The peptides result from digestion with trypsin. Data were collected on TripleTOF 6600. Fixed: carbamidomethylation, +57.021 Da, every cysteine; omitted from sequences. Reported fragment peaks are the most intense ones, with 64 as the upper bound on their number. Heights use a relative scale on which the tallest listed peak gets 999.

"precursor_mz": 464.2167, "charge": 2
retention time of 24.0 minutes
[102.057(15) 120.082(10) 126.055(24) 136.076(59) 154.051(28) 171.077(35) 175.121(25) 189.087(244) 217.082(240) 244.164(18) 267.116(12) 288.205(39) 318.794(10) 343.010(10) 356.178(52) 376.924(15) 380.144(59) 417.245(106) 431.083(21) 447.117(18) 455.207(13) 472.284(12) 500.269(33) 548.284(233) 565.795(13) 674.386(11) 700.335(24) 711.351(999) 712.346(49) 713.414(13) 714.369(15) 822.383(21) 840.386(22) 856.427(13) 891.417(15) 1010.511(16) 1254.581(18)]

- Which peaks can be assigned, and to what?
  102.057 → imm. E
136.076 → imm. Y
175.121 → y1
189.087 → a2
217.082 → b2
288.205 → y2
356.178 → y5(2+)
380.144 → b3
417.245 → y3
455.207 → precursor-18(2+)
548.284 → y4
711.351 → y5
822.383 → y6-18
840.386 → y6

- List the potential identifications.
  SEYMELR
Certainty: high

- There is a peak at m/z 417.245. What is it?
  The peak at m/z 417.245 belongs to y3, i.e. the last 3 residues (ELR), charge 1+.

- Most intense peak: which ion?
  It is y5 at m/z 711.351: the last 5 residues (YMELR), charge 1+.

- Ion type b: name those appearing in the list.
  b2 and b3.

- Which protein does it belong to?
  Proteasome subunit beta (CEY00_Acc16095, A0A2R6QPG3), residues 215 to 221.